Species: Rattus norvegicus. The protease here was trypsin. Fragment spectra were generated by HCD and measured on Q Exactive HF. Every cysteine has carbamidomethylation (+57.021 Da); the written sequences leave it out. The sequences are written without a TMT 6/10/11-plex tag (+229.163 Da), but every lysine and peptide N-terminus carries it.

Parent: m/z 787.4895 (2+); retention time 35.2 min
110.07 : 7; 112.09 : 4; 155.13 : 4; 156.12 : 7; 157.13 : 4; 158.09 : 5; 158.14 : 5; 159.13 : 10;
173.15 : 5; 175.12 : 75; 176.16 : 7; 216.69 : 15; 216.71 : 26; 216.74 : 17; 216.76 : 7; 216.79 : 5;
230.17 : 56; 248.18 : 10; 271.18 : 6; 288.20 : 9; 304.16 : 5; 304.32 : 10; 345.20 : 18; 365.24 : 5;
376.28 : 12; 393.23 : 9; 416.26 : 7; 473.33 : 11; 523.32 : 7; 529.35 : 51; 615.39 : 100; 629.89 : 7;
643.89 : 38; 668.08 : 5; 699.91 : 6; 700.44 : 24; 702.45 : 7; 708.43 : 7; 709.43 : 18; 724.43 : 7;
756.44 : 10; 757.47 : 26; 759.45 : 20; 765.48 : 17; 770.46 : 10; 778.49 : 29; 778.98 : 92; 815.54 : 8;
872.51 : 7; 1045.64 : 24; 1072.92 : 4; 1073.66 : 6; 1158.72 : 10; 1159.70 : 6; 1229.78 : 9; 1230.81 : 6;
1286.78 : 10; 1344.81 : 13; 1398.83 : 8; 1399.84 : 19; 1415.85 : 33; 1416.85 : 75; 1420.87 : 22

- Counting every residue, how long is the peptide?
  Peptide length = 9 residues.

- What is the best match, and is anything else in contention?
  DKLTELQLR, almost certain, 99%

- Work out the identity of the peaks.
  immonium R-NH3 112.09, y(1)-NH3 158.09, y(1) 175.12, whole tag 230.17, y(2)-NH3 271.18, y(2) 288.20, b(1) 345.20, y(3) 416.26, b(5)++ 523.32, y(4) 529.35, y(8)++ 615.39, b(7)++ 643.89, b(8)++ 700.44, b(2) 702.45, y(6) 759.45, precursor-H2O++ 778.49, precursor-NH3++ 778.98, b(3) 815.54, y(7) 872.51, b(5) 1045.64, b(6) 1158.72, y(8) 1229.78, b(7) 1286.78, b(8) 1399.84

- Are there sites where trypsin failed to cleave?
  1: after K2.

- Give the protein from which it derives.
  Tmed4 protein (Tmed4, B5DEM3), residues 151 to 159; the same sequence is also encoded elsewhere (other genes: 1).

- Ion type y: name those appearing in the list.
  y1, y2, y3, y4, y6, y7 and y8.